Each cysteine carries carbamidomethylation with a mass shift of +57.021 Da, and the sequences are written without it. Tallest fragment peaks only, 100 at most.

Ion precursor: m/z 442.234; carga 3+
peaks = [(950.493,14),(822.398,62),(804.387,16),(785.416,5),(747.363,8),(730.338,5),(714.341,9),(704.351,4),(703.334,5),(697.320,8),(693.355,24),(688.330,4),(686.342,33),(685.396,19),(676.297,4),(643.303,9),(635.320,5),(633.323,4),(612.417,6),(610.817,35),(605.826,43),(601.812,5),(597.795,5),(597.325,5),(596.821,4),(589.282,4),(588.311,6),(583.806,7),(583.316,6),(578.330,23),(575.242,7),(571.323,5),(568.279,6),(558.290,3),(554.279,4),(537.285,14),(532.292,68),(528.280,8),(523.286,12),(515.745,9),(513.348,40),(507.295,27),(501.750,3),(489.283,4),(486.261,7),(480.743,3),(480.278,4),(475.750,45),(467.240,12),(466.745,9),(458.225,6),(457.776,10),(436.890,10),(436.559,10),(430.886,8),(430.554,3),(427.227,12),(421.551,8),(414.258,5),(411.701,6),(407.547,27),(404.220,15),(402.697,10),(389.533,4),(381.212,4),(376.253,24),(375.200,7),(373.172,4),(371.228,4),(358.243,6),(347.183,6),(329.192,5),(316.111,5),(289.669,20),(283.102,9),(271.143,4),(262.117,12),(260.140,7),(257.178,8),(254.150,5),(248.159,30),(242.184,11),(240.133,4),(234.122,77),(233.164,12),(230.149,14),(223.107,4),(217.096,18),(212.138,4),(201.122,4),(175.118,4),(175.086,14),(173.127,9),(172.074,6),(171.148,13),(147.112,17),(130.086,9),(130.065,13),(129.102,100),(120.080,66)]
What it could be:
1. NFLKEDAMKTK (99%)
Mods: none; Molecular formula: C58H97N15O18S; Matched intensity: 62%; Bonds covered: 10 of 10; Protein: MHC class I polypeptide-related sequence A (MICA, Q29983); Location: 167-177; Taxon: Homo sapiens; Order not shown by the fragments: none
Assigned peaks:
- 129.10: y1-H2O
- 234.12: a2
- 532.29: y9(2+)
- 120.08: immonium F
- 822.40: y7
- 475.75: y8(2+)
- 605.83: y10(2+)
- 248.16: y2
- 507.30: y4
- 693.36: y6
- 376.25: y3
- 578.33: y5
- 289.67: y5(2+)
- 147.11: y1
- 804.39: y7-H2O
- 404.22: y10(3+)
- 950.49: y8
- 230.15: y2-H2O
- 262.12: b2
- 467.24: y8-NH3(2+)
- 523.29: y9-H2O(2+)
- 242.18: internal LK
- 436.89: precursor-NH3(3+) iso1
- 402.70: y7-H2O(2+)
- 436.56: precursor-NH3(3+)
- 130.09: y1-NH3
- 466.75: y8-H2O(2+)
- 747.36: b6
- 260.14: internal MK
- 375.20: b3
- 358.24: y3-H2O
- 411.70: y7(2+)
- 347.18: y6(2+)
- 597.33: y10-H2O(2+) iso1
- 254.15: y4(2+)
- 730.34: b6-NH3
- 316.11: internal EDA
- 371.23: internal LKE
- 596.82: y10-H2O(2+)
- 373.17: internal KED
- 489.28: y4-H2O

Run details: Sample origin: Homo sapiens. The peptides result from digestion with trypsin. The spectra were recorded with HCD fragmentation.